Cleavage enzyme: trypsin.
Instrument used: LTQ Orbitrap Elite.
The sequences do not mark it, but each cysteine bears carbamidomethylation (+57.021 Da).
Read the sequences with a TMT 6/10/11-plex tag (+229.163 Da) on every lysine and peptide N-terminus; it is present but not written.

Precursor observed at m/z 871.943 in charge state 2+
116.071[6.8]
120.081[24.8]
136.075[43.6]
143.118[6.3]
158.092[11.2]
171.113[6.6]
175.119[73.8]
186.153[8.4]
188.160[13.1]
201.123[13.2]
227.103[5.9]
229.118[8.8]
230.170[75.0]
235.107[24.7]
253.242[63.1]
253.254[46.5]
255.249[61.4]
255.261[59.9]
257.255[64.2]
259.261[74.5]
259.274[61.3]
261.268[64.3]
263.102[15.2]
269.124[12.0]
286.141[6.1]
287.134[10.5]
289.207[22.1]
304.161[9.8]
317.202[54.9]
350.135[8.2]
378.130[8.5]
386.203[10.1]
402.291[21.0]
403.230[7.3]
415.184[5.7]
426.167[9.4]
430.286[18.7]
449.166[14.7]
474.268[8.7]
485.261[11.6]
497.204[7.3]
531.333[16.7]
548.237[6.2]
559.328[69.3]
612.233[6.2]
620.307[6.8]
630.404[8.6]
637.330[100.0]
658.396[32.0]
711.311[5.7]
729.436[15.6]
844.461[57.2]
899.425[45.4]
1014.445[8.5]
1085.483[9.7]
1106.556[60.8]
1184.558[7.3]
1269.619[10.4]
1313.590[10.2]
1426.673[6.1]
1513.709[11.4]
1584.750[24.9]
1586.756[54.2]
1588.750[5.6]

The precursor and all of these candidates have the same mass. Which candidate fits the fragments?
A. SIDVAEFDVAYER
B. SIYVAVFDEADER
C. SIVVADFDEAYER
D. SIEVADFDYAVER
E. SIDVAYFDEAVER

SIEVADFDYAVER, candidate D.

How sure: 0.99
Assigned peaks:
immonium F: 120.081
immonium Y: 136.075
int(VA-CO): 143.118
y1-NH3: 158.092
int(VA): 171.113
y1: 175.119
int(EV-CO): 201.123
int(EV): 229.118
cleaved tag: 230.170
int(YA): 235.107
int(DF): 263.102
int(VAD): 286.141
y2-NH3: 287.134
a1: 289.207
y2: 304.161
b1: 317.202
int(DYA): 350.135
int(DFD): 378.130
y3-NH3: 386.203
a2: 402.291
y3: 403.230
int(EVAD): 415.184
int(FDY): 426.167
b2: 430.286
int(ADFD): 449.166
y4: 474.268
int(FDYA): 497.204
a3: 531.333
b3: 559.328
y5-NH3: 620.307
a4: 630.404
y5: 637.330
b4: 658.396
b5: 729.436
b6: 844.461
y7: 899.425
y8: 1014.445
y9: 1085.483
b8: 1106.556
y10: 1184.558
b9: 1269.619
y11: 1313.590
y12: 1426.673